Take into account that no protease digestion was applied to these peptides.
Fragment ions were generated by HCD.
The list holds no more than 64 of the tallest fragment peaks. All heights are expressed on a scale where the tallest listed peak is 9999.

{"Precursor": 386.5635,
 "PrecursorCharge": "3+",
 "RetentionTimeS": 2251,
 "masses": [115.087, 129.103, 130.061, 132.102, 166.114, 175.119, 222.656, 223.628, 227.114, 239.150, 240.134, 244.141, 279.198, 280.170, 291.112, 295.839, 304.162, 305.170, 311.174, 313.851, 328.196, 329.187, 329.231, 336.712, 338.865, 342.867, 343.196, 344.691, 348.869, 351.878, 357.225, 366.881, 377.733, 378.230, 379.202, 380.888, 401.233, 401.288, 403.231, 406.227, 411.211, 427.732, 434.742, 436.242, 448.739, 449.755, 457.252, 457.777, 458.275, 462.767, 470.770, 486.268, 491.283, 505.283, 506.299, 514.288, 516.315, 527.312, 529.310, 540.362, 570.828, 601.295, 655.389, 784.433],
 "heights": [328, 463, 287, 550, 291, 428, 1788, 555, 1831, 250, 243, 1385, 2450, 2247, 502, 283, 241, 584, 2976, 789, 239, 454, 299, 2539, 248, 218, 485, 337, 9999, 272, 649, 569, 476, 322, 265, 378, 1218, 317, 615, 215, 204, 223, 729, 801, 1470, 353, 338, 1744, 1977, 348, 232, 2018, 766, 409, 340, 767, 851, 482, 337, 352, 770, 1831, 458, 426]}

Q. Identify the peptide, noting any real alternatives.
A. {"SRIEDRRIL": "99%"}

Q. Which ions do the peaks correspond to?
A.
336.712 y5++
279.198 y4++
486.268 b4
458.275 a4
227.114 b2-NH3
601.295 b5
457.777 y7++
448.739 b7-NH3++
244.141 b2
401.233 y6++
357.225 b3
132.102 y1
527.312 y8-NH3++
655.389 y5-NH3
784.433 y6-NH3
505.283 b8-NH3++
380.888 parent-NH3+++
540.362 y4-NH3
457.252 b7++
401.288 y3
329.231 a3
379.202 b6++
328.196 y5-NH3++

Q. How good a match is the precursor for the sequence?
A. We calculate m/z 386.5632, so the error is +0.9 ppm.